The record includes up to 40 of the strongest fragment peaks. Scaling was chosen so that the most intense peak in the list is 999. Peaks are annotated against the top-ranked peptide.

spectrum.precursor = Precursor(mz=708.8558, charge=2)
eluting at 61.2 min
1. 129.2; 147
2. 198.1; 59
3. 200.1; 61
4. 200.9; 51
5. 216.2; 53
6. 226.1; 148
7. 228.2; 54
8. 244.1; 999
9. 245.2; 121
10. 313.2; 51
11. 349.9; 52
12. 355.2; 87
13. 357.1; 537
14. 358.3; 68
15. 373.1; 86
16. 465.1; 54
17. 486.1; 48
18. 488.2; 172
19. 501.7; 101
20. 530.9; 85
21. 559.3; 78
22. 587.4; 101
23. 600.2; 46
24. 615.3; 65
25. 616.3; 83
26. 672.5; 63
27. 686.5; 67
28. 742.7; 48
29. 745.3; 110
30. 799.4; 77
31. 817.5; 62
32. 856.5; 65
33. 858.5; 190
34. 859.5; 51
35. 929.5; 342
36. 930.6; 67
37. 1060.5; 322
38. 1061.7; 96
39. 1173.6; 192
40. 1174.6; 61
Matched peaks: 129.2 -> y1-18; 216.2 -> a3; 226.1 -> b3-18 or y2-18; 244.1 -> y2 or b3; 355.2 -> y3-18; 357.1 -> b4; 358.3 -> b4 iso1; 373.1 -> y3; 488.2 -> b5; 530.9 -> y9^2+; 559.3 -> b6; 587.4 -> y10^2+ or b11^2+; 616.3 -> y5; 672.5 -> b7; 745.3 -> y6; 858.5 -> y7; 859.5 -> y7 iso1; 929.5 -> y8; 930.6 -> y8 iso1; 1060.5 -> y9; 1173.6 -> y10 or b11
Suggested sequence: (fo)-GSALMALEDKEPK
Probability correct: 0.60
Competing matches: none of these - 0.40
Precursor neutral mass: 1415.697 Da

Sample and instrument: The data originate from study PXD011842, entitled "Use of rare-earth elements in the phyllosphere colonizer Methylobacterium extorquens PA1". The sample was taken from Methylorubrum extorquens PA1. Recorded for this sample: strain: PA1; material: bacterial cells. Enzymatic digestion was performed using trypsin. Mass spectrometer Orbitrap Fusion, fragmentation HCD. The fragment scans are low resolution (about ±0.5 m/z).